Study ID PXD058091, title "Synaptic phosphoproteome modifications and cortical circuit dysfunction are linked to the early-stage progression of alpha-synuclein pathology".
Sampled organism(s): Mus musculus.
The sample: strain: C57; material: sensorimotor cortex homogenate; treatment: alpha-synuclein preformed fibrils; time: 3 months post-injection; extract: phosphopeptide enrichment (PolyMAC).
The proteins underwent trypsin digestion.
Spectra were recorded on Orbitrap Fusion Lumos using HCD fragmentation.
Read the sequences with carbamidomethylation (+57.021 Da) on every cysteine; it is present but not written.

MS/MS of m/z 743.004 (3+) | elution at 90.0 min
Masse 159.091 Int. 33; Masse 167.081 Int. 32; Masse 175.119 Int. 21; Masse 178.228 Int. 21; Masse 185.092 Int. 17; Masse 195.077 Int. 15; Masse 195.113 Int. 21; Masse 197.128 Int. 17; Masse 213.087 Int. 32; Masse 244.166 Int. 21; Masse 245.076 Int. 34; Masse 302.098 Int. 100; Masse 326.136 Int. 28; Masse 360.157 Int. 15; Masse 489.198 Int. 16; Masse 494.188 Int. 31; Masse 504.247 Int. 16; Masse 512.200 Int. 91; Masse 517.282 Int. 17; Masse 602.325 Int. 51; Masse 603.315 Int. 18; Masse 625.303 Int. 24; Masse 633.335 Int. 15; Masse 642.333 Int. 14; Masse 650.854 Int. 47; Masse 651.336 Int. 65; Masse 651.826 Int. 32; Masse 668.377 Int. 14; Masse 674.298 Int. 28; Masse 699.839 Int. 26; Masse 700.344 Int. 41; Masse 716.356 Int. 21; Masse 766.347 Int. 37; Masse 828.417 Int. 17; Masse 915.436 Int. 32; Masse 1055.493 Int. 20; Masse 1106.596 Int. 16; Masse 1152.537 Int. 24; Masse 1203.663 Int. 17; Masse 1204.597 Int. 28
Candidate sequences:
* [Gln->pyro-Glu]-QVDEGMWPPPNNLLNQS[Phospho]PK | 90%
Modified residues: cyclisation to pyroglutamate on the N-terminus and phosphorylation on S17
Calculated mass: 2225.9817 Da
Cleavages seen: 5 of 18
From protein: SRC kinase signaling inhibitor 1 (Srcin1, Q9QWI6)
Position in protein: 895-913
Organism: Mus musculus
Annotated peaks: 244.17 -> y2; 766.35 -> y6; 699.84 -> y12++; 326.14 -> b3; 512.20 -> b5; 668.38 -> y6-H3PO4; 1106.60 -> y10-H3PO4; 1203.66 -> y11-H3PO4; 602.33 -> y11-H3PO4++; 650.85 -> y12-H3PO4++; 494.19 -> b5-H2O; 302.10 -> int. DEG; 633.34 -> int. PPPNNL; 159.09 -> imm(W); 700.34 -> y12++ iso1